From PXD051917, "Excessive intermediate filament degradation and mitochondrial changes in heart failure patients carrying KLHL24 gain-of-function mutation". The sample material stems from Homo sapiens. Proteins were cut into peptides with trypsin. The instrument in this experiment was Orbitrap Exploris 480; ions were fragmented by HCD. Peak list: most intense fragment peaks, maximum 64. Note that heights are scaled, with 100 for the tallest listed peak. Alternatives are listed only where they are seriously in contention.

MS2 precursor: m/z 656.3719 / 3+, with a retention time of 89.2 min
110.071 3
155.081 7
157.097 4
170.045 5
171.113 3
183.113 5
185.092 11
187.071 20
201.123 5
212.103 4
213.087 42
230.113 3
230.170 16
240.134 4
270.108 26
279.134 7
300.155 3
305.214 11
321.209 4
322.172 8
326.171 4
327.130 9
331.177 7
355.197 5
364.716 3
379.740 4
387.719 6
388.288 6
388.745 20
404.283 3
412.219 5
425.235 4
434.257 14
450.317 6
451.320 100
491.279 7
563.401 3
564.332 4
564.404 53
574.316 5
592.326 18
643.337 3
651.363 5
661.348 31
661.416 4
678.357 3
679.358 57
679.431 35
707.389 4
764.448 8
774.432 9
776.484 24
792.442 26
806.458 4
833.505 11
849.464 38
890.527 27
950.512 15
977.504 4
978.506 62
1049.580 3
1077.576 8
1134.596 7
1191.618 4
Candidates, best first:
* [+304.2071]-EGTSLGEVGGPDLK[+304.2071] (99%)
Mods: a TMTpro tag on the N-terminus and a TMTpro tag on K14 | Precursor mass error: +3.6 ppm | Explained intensity: 87% | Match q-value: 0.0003 | Organism: Homo sapiens | Measured neutral mass: 1966.094 Da | Stretches of unproven order: none
Marked peaks:
155.081 internal-GP
157.097 internal-VG
171.113 internal-LG
183.113 internal-SL-H2O
185.092 internal-PD-CO
187.071 internal-GE
201.123 internal-SL
212.103 internal-GGP
213.087 internal-PD
270.108 internal-GPD
300.155 internal-LGE
305.214 whole tag
326.171 internal-PDL
327.130 internal-GGPD
379.740 y4-H2O^2
388.745 y4^2
434.257 b1
451.320 y1
491.279 b2
564.332 a3
564.404 y2
574.316 b3-H2O
592.326 b3
651.363 a4
661.348 b4-H2O
661.416 y3-H2O
679.358 b4
679.431 y3
764.448 a5
774.432 b5-H2O
776.484 y4
792.442 b5
833.505 y5
849.464 b6
890.527 y6
950.512 a7
978.506 b7
1049.580 a8
1077.576 b8
1134.596 b9
1191.618 b10